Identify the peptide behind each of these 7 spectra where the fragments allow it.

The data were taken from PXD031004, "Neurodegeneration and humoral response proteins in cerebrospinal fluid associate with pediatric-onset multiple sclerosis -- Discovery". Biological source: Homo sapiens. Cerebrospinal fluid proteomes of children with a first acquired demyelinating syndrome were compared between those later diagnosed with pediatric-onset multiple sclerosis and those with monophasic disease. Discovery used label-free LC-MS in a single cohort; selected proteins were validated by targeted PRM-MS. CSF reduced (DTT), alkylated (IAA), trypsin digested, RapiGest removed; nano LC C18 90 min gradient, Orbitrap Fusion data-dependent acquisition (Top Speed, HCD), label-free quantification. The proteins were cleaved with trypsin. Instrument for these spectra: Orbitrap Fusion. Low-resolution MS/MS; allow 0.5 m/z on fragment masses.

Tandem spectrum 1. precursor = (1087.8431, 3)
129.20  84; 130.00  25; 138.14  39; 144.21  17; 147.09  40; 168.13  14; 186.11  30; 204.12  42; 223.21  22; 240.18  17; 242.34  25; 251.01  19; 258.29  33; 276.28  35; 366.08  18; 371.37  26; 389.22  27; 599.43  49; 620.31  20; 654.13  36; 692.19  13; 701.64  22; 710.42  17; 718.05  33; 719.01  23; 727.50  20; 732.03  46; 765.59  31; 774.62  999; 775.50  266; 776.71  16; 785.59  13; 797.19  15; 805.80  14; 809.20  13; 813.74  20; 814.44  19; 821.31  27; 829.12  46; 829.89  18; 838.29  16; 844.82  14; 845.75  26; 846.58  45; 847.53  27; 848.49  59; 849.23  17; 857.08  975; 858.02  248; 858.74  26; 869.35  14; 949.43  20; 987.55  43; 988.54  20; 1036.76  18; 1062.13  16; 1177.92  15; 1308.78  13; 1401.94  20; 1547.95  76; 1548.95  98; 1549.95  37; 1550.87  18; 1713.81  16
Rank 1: unknown

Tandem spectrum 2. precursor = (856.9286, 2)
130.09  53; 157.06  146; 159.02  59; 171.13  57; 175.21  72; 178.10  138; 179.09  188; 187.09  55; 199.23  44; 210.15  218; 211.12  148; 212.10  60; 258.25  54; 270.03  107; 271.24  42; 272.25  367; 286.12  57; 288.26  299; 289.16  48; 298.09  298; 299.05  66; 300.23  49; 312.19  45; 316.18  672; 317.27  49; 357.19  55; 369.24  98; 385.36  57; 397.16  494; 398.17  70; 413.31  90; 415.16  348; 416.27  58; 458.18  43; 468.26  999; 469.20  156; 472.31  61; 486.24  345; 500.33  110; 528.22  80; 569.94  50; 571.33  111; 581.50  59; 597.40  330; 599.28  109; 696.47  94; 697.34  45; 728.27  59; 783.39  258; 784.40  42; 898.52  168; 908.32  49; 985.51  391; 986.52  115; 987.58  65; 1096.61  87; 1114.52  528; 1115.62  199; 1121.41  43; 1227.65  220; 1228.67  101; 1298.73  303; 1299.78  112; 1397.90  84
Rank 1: EWVAIESDSVQ[Deamidated]PVPR
Probability: 95%
Annotation: 468.26 (y4 or b4-H2O), 316.18 (b2), 1114.52 (y10), 397.16 (b3-H2O), 985.51 (y9), 272.25 (y2), 415.16 (b3), 486.24 (b4), 597.40 (y5), 1298.73 (y12), 288.26 (a2), 298.09 (b2-H2O), 783.39 (y7), 1227.65 (y11), 1115.62 (y10 iso1), 898.52 (y8), 157.06 (y1-H2O), 986.52 (y9 iso1), 1299.78 (y12 iso1), 571.33 (a5), 599.28 (b5), 1228.67 (y11 iso1), 696.47 (y6), 1096.61 (y10-H2O), 1397.90 (y13), 175.21 (y1), 159.02 (immonium W), 728.27 (b6), 416.27 (b3 iso1), 697.34 (y6 iso1), 458.18 (a4), 784.40 (y7 iso1)

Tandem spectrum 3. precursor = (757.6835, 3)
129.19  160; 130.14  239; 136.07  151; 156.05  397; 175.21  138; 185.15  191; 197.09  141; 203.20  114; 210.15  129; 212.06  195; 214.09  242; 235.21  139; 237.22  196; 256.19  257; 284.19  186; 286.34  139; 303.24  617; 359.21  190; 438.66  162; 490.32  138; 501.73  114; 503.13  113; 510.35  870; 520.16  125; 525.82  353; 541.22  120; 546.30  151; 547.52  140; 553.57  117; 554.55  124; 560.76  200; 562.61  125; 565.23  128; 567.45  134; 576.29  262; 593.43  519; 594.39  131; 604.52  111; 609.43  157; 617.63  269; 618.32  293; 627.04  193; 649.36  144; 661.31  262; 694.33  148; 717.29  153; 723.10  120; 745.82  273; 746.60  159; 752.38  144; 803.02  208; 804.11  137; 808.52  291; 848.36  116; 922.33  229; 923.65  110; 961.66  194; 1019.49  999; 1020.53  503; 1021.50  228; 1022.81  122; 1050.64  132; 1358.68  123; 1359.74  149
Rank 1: GRPGPQPWCATTPNFDQDQR
Probability: 99%
Annotation: 1019.49 (y8), 510.35 (y8 2+), 303.24 (y2), 593.43 (b6), 1020.53 (y8 iso1), 156.05 (b3 2+), 525.82 (b10 2+), 808.52 (y6), 661.31 (y5), 576.29 (b11 2+ or b6-NH3), 214.09 (b2), 922.33 (y7), 560.76 (y9 2+), 627.04 (b12 2+), 546.30 (y4), 197.09 (b2-NH3), 490.32 (b9 2+), 175.21 (y1), 567.45 (b11-H2O 2+), 1050.64 (b10), 594.39 (b6 iso1)

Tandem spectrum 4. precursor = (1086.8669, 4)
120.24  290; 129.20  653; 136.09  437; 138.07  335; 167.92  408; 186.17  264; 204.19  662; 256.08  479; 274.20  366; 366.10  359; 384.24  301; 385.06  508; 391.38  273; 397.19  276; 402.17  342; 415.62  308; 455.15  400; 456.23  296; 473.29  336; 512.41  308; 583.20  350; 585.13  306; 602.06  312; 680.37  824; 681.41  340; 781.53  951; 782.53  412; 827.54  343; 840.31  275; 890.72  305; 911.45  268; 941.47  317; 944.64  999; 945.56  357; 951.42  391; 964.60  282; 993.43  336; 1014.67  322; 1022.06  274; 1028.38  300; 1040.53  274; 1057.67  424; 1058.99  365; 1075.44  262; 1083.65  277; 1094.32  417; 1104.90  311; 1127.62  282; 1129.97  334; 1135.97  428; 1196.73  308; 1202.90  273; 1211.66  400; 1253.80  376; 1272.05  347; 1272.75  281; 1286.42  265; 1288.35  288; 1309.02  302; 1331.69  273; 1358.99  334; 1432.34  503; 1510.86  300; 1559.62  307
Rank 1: ADSQAQLLLSTVVGVFTAPGLHLKQPFVQGLALYTPVVLPR
Probability: 90%
Annotation: 944.64 (y8), 781.53 (y7), 680.37 (y6), 385.06 (y3), 136.09 (immonium Y), 1135.97 (y32 3+), 1057.67 (y9), 782.53 (y7 iso1), 274.20 (b3), 945.56 (y8 iso1), 583.20 (y5 or b6-H2O), 1272.05 (y23 2+), 827.54 (b8), 402.17 (b4), 681.41 (y6 iso1), 473.29 (b5), 1559.62 (y29 2+), 120.24 (immonium F), 1288.35 (b25 2+), 391.38 (y7 2+)

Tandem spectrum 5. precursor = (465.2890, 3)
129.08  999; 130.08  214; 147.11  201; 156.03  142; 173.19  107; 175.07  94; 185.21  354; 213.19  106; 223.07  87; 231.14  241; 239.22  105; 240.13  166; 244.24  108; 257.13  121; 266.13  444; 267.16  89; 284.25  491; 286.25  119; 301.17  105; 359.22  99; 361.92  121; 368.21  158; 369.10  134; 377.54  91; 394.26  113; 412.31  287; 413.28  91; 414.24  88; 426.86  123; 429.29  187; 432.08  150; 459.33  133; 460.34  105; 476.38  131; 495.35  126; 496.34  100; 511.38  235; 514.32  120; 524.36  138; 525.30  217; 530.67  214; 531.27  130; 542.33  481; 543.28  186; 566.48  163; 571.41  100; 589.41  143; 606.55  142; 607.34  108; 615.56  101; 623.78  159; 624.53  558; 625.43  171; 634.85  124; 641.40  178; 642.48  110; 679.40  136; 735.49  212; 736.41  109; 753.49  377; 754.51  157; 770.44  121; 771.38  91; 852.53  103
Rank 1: QVRVTGIPTPVVK
Probability: 60%
Also possible: another sequence or form (confidence 40%)
Annotation: 129.08 (y1-H2O), 624.53 (b12 2+), 753.49 (y7), 525.30 (b10 2+ or y5-H2O), 147.11 (y1), 641.40 (b6), 377.54 (y7 2+ or b7 2+)

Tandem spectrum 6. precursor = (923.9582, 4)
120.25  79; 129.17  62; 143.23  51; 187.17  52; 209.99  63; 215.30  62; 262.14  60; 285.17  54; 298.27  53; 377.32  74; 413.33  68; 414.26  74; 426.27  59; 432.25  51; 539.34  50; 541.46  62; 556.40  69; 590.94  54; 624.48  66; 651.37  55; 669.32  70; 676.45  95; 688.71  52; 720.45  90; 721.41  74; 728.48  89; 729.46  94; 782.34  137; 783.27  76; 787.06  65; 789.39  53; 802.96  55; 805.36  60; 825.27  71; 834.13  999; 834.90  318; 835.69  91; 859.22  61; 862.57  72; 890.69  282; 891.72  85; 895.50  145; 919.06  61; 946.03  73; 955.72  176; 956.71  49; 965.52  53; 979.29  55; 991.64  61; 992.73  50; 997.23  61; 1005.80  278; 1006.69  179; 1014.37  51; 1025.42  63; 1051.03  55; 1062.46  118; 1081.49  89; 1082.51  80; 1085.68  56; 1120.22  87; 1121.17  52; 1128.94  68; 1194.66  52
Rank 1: ADTHDEILEGLNFNLTEIPEAQ[Deamidated]IHEGFQELLR
Probability: 85%
Also possible: another sequence or form (confidence 15%)
Annotation: 834.13 (y21 3+), 890.69 (y23 3+), 1005.80 (y17 2+), 955.72 (y16 2+), 895.50 (b8), 782.34 (b7), 1062.46 (y18 2+ or b19 2+), 1081.49 (b10), 728.48 (b13 2+), 120.25 (immonium F), 783.27 (b7 iso1), 862.57 (y7), 669.32 (b6), 541.46 (b10 2+), 991.64 (y8), 805.36 (y6), 651.37 (b6-H2O), 187.17 (b2), 1194.66 (b11)

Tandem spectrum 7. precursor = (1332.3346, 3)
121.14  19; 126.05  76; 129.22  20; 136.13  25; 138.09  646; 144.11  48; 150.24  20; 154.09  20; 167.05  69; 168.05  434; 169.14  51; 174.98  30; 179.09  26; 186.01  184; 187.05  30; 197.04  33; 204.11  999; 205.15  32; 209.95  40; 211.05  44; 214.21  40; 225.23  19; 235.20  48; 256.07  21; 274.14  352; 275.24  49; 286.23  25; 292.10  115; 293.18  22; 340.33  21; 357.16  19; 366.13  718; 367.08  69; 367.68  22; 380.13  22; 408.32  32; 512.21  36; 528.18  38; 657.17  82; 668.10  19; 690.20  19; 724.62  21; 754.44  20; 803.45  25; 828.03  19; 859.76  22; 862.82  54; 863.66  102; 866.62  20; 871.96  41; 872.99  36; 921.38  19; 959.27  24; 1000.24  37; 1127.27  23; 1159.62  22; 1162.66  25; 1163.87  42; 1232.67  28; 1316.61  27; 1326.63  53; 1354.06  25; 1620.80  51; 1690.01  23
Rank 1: IGDC[Carbamidomethyl]AVFLSAGRPNLPYIGRIQSMWESWGNNMVVR via the M+1 peak
Probability: 35%
Also possible: C[Carbamidomethyl]PPC[Carbamidomethyl]TPERLAAC[Carbamidomethyl]GPPPVAPPAAVAAVAGGARMPC[Carbamidomethyl]AELVR (confidence 5%); another sequence or form (confidence 60%)
More than one peptide fits the precursor and some of the fragments.
Annotation for the leading candidate: 138.09 (y2 2+), 274.14 (y2), 1326.63 (b13-H2O), 1163.87 (y19 2+), 174.98 (y1), 286.23 (b3), 136.13 (immonium Y), 1690.01 (y29 2+)